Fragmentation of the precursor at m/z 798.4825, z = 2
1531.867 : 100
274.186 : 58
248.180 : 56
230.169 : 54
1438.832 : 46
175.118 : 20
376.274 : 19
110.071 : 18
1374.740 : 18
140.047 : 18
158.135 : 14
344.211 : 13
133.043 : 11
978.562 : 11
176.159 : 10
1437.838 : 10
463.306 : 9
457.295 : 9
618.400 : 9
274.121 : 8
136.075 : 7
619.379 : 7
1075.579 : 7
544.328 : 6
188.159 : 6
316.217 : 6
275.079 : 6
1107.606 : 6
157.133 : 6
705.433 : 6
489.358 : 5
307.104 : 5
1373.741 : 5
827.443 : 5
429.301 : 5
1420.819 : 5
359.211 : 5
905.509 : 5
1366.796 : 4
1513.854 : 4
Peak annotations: 230.169 cleaved tag, 376.274 y1, 978.562 b4, 618.400 y3, 619.379 y6 2+, 1107.606 b5, 489.358 y2, 359.211 b1
Candidate peptides:
  [TMT6plex]-EFK[TMT6plex]DEIK[TMT6plex]: probable
Modifications: a TMT 6/10/11-plex tag on the N-terminus, a TMT 6/10/11-plex tag on K3 and a TMT 6/10/11-plex tag on K7; Elemental formula: C65[13C]12H125N12[15N]3O20; Precursor error: -2.2 ppm; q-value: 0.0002; Protein match: Macro domain-containing protein (NEMVEDRAFT_v1g201589, A7RST0); Location: 218-224; Organism: Nematostella vectensis; Precursor neutral mass: 1594.950 Da; Order not shown by the fragments: F2-D4

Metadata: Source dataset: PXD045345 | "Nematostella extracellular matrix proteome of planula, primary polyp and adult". The sample originates from Nematostella vectensis. Recorded for this sample: material: decellularized mesoglea (extracellular matrix). Cleavage enzyme: trypsin. Instrument = Q Exactive.